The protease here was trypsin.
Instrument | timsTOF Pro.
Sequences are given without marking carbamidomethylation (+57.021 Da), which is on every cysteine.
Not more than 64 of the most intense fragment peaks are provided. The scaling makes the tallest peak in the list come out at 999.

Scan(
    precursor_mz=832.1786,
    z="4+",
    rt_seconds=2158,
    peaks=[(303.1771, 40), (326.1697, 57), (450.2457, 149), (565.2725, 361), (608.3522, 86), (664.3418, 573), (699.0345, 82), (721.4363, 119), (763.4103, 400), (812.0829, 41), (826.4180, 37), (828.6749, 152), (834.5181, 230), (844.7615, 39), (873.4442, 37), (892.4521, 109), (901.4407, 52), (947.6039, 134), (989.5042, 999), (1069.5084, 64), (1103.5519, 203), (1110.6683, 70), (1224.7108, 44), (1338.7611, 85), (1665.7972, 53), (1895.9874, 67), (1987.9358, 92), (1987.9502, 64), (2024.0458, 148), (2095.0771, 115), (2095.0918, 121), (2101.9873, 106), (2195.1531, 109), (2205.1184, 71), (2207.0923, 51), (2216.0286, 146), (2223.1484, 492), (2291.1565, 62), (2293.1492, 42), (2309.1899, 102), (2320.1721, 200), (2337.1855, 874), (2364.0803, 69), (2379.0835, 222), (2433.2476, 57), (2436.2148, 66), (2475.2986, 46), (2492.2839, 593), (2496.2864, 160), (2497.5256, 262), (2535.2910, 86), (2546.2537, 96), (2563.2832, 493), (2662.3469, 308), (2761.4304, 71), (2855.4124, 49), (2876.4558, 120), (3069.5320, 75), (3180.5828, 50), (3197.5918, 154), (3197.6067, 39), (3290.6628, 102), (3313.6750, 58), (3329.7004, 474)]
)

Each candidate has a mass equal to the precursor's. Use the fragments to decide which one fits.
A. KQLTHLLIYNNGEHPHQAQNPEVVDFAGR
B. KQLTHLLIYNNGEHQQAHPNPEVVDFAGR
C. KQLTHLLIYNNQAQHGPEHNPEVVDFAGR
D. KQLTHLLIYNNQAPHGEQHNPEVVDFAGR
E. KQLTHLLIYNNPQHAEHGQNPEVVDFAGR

A; KQLTHLLIYNNGEHPHQAQNPEVVDFAGR.

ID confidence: high, 99%
Explained peaks: y9+ 989.50; b20+ 2337.19; y6+ 664.34; b22+ 2563.28; b19+ 2223.15; y7+ 763.41; y5+ 565.27; b23+ 2662.35; b7+ 834.52; y21+ 2379.08; y10+ 1103.55; b20-NH3+ 2320.17; y28+ 3197.59; y4+ 450.25; b17+ 2024.05; y20+ 2216.03; b8+ 947.60; b25+ 2876.46; b6+ 721.44; b18+ 2095.08; a19+ 2195.15; y8+ 892.45; y19+ 2101.99; a20+ 2309.19; b22-NH3+ 2546.25; y18+ 1987.94; b5+ 608.35; a22+ 2535.29; b11+ 1338.76; b18+++ 699.03; y27+ 3069.53; b24+ 2761.43; b19-H2O+ 2205.12; b9+ 1110.67; b16+ 1895.99; int PEV 326.17; y16++ 901.44; y28-NH3+ 3180.58; y25+ 2855.41; b10+ 1224.71; b21+++ 812.08; y3+ 303.18